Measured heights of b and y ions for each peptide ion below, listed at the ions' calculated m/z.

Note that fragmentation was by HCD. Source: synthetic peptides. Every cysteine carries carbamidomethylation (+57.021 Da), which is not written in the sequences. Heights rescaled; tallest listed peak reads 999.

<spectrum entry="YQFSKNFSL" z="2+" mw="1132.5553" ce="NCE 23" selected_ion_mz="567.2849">
<productMz>132.10 219.13 292.13 366.20 421.72 439.20 458.22 480.25 485.75 501.74 526.23 608.34 654.32 695.37 768.37 842.44 915.44 970.50 1002.47</productMz>
<intensity>55 119 659 10 6 72 23 9 50 107 18 44 12 202 25 999 118 30 68</intensity>
<annotation>"y1" "y2" "b2" "y3" "y7^2" "b3" "b7^2" "y4" "y8^2" "b8^2" "b4" "y5" "b5" "y6" "b6" "y7" "b7" "y8" "b8"</annotation>
</spectrum>

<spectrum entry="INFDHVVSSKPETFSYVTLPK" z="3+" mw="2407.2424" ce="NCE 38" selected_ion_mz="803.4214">
<productMz>147.11 228.13 244.17 357.25 375.20 458.30 490.23 557.37 627.29 641.34 677.34 726.36 807.46 825.43 912.46 999.49 1017.53 1055.58 1127.58 1184.62 1281.67</productMz>
<intensity>282 223 999 69 23 76 36 39 267 30 27 308 49 178 64 40 30 30 36 26 49</intensity>
<annotation>"y1" "b2" "y2" "y3" "b3" "y4" "b4" "y5" "b5" "y11^2" "b12^2" "b6" "y7" "b7" "b8" "b9" "y18^2" "y9" "b10" "y10" "y11"</annotation>
</spectrum>

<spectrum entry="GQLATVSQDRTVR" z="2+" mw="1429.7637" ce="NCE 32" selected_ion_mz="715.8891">
<productMz>175.12 186.09 274.19 299.17 370.21 375.24 471.26 531.34 566.81 570.32 623.35 861.45 900.44 960.52 1056.54 1061.57 1256.66</productMz>
<intensity>787 999 57 603 121 248 125 879 248 124 246 125 80 58 66 116 299</intensity>
<annotation>"y1" "b2" "y2" "b3" "b4" "y3" "b5" "y4" "y10^2" "b6" "y11^2" "y7" "b9" "y8" "b10" "y9" "b12"</annotation>
</spectrum>

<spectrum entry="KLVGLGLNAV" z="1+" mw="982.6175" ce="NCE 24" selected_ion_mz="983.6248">
<productMz>303.17 398.28 511.36 568.38 586.36 643.38 681.47 742.45 795.51 855.53 866.55</productMz>
<intensity>63 28 426 182 85 451 743 345 563 213 999</intensity>
<annotation>"y3" "b4" "b5" "b6" "y6" "y7" "b7" "y8" "b8" "y9" "b9"</annotation>
</spectrum>

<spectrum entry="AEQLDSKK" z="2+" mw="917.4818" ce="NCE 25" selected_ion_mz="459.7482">
<productMz>147.11 201.09 275.21 329.15 359.71 362.24 424.23 442.23 477.27 557.26 590.35 644.29 718.41 847.45</productMz>
<intensity>187 601 18 297 340 207 265 179 299 61 543 16 999 30</intensity>
<annotation>"y1" "b2" "y2" "b3" "y6^2" "y3" "y7^2" "b4" "y4" "b5" "y5" "b6" "y6" "y7"</annotation>
</spectrum>

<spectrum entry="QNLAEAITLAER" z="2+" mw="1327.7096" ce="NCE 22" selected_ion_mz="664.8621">
<productMz>175.12 243.11 304.16 356.19 375.20 427.23 488.28 543.81 556.27 589.33 627.31 702.41 740.39 773.45 902.49 973.53 1086.62</productMz>
<intensity>236 409 180 325 319 198 203 114 132 858 142 594 91 995 801 999 357</intensity>
<annotation>"y1" "b2" "y2" "b3" "y3" "b4" "y4" "y10^2" "b5" "y5" "b6" "y6" "b7" "y7" "y8" "y9" "y10"</annotation>
</spectrum>

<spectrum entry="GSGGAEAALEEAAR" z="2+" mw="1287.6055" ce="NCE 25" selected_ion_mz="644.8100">
<productMz>145.06 175.12 202.08 246.16 259.10 317.19 330.14 380.20 415.72 446.24 459.18 480.24 515.76 530.22 544.27 572.78 575.28 601.26 616.30 688.36 714.34 759.40 830.44 843.38 959.48 972.43 1030.52 1043.46 1087.54 1114.50 1144.56</productMz>
<intensity>65 115 41 150 177 192 379 5 7 347 239 33 33 260 24 127 693 208 45 812 99 999 910 37 603 18 132 18 51 11 49</intensity>
<annotation>"b2" "y1" "b3" "y2" "b4" "y3" "b5" "y7^2" "y8^2" "y4" "b6" "y9^2" "y10^2" "b7" "y11^2" "y12^2" "y5" "b8" "y13^2" "y6" "b9" "y7" "y8" "b10" "y9" "b11" "y10" "b12" "y11" "b13" "y12"</annotation>
</spectrum>

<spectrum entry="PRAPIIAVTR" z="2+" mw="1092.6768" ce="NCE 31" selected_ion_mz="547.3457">
<productMz>175.12 254.16 276.17 324.71 325.20 360.23 385.25 446.27 460.29 498.82 535.34 559.36 648.42 719.46 769.49 818.52 840.53</productMz>
<intensity>662 634 131 17 165 145 27 80 46 197 103 95 177 311 713 264 999</intensity>
<annotation>"y1" "b2" "y2" "b6^2" "b3" "b7^2" "y7^2" "y4" "b9^2" "y9^2" "b5" "y5" "b6" "b7" "y7" "b8" "y8"</annotation>
</spectrum>

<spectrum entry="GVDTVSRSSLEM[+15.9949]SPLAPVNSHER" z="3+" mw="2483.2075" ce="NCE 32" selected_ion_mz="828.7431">
<productMz>157.10 175.12 272.12 304.16 373.17 419.71 441.22 455.23 528.25 560.30 639.80 642.30 683.32 715.37 741.36 788.39 802.41 823.91 838.42 889.44 909.45 963.48 1002.52 1006.99 1022.54 1056.53 1107.05 1119.59 1131.56 1164.57 1206.62 1278.60 1365.63 1646.81</productMz>
<intensity>52 80 46 42 51 157 43 129 38 142 25 161 43 46 84 53 46 24 999 46 346 32 147 56 124 40 39 361 183 91 97 58 151 42</intensity>
<annotation>"b2" "y1" "b3" "y2" "b4" "y7^2" "y3" "y8^2" "y4" "y10^2" "b12^2" "y5" "b13^2" "b7" "y6" "b15^2" "b8" "b16^2" "y7" "b9" "y8" "y17^2" "b10" "y18^2" "y9" "y19^2" "y20^2" "y10" "b11" "y21^2" "y11" "b12" "b13" "b16"</annotation>
</spectrum>